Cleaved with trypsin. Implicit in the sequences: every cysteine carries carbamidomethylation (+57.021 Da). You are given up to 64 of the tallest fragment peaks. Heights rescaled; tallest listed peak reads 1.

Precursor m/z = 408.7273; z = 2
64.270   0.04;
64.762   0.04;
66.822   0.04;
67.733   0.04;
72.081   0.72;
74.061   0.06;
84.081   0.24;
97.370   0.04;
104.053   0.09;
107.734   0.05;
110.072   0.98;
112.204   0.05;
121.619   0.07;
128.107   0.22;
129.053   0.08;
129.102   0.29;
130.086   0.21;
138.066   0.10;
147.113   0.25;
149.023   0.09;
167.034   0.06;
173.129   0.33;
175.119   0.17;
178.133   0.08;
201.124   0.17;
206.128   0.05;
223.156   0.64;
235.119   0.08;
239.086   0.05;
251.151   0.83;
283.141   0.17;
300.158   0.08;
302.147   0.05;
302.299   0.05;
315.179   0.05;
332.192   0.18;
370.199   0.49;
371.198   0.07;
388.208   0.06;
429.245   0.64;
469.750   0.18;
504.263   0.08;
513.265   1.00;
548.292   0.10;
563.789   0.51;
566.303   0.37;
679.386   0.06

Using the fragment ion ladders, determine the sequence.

The precursor ion at m/z 408.7273 carries charge 2+, so its neutral mass is 815.440 Da.

We read the y series from the C-terminus, starting from water plus a proton (19.018):
y1 147.113: +128.095 = K
y? 332.192: +185.079 = a mass that would fit A + N, or G + Q
y? 429.245: +97.053 = P
y? 566.303: +137.058 = H
y? 679.386: +113.083 = L/I
From the end of the y ladder to the whole peptide (MH+): 137.06 = H

b ladder, starting at 1.007 for a proton, read from the N-terminus:
b2 251.151: +250.144 = a mass that would fit H + L/I
b3 388.208: +137.057 = H

Combined: HLHP<gap 185.079>K. These steps give only the mass of each gap. Mass does not tell L from I, so L stands for either.

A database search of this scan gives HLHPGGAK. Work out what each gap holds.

185.079 = GGA (calculated 185.080)
Total: 815.440 Da calculated, 815.440 Da from the precursor.

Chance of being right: 99%
Marked peaks: 84.081 [imm K-NH3], 110.072 [imm H], 129.102 [y1-H2O], 130.086 [y1-NH3], 147.113 [y1], 201.124 [y2-NH3], 223.156 [a2], 235.119 [internal HP], 251.151 [b2], 283.141 [internal PGGA], 300.158 [b6²⁺], 332.192 [y4], 370.199 [b3-H2O], 388.208 [b3], 429.245 [y5], 566.303 [y6], 679.386 [y7]